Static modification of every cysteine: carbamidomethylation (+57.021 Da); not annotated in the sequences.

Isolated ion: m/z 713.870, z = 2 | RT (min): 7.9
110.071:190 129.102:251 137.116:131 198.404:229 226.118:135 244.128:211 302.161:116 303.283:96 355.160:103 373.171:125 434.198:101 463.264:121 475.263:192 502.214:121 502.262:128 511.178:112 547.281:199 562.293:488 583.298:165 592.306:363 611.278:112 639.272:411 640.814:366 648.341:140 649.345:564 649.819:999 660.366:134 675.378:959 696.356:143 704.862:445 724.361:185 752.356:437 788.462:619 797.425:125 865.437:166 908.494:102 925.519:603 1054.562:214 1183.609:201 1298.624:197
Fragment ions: immonium H at 110.071, y1-18 at 129.102, b2-18 at 226.118, b2 at 244.128, b3-18 at 355.160, b3 at 373.171, y8^2+ at 463.264, y4 at 475.263, b4 at 502.214, internal-DEEH at 511.178, y5 at 562.293, b10^2+ at 583.298, y10^2+ at 592.306, a5 at 611.278, b5 at 639.272, b11^2+ at 640.814, y11^2+ at 649.819, y6 at 675.378, precursor-18^2+ at 704.862, a6 at 724.361, b6 at 752.356, y7 at 788.462, b7 at 865.437, y8-17 at 908.494, y8 at 925.519, y9 at 1054.562, y10 at 1183.609, y11 at 1298.624
Peptide: KDEEHILSGRDK (99%)
Mods: none; Formula: C59H99N19O22; Calculated monoisotopic mass: 1425.7212 Da; Explained intensity: 80%; Protein match: GPALPP motifs-containing protein 1 (GPALPP1, Q8IXQ4); Residues: 247-258; Protein's organism: Homo sapiens

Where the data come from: The analysed material came from Homo sapiens. Sample details: strain: HEK293; material: cells; extract: total proteome; method: SILAC labelling; fraction: 07. Cleavage enzyme: trypsin. Fragmentation method: HCD.